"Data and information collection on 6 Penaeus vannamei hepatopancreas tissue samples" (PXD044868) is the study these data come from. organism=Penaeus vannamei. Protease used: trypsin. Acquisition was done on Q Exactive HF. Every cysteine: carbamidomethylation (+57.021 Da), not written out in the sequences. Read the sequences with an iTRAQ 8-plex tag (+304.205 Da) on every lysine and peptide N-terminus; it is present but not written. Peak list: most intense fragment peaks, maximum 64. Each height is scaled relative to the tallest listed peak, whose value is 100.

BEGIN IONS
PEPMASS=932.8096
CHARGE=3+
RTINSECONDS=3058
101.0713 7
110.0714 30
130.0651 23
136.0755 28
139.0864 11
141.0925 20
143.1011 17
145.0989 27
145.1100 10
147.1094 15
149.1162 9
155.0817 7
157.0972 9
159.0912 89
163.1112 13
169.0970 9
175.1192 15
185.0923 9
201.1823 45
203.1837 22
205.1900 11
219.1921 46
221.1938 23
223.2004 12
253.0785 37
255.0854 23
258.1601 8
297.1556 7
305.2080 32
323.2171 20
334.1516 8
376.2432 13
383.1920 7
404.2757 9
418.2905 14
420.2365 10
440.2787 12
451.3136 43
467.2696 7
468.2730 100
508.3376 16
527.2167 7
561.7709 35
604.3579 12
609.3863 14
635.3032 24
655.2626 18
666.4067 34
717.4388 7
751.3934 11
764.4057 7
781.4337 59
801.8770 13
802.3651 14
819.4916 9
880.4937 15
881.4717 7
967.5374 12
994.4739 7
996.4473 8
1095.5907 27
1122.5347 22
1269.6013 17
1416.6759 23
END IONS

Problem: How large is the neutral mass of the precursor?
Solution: Mass (neutral) 2795.407 Da, computed as (m/z − 1.00728) × 3.

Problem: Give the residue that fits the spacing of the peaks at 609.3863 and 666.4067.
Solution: Here the gap is 57.0204, a match for glycine (G) with its residue mass of 57.0215.

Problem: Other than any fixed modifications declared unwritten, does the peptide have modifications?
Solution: Yes. On the peptide: deamidation on N16.

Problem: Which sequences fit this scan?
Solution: {"YPADENQFFWVGASVN(+0.98)GTGK": "99%"}

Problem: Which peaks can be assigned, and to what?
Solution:
451.3136 → y1
508.3376 → y2
609.3863 → y3
666.4067 → y4
781.4337 → y5
880.4937 → y6
967.5374 → y7
1095.5907 → y9
764.4057 → y12²⁺
468.2730 → b1
751.3934 → b4
994.4739 → b6
1122.5347 → b7
1269.6013 → b8
1416.6759 → b9
440.2787 → a1
157.0972 → VG internal
169.0970 → PA internal
334.1516 → FW internal
655.2626 → PADENQ internal
101.0713 → imm. Q
136.0755 → imm. Y
159.0912 → imm. W

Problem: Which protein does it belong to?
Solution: C-type lectin (C7M84_006995, A0A3R7MEV3), residues 95 to 114.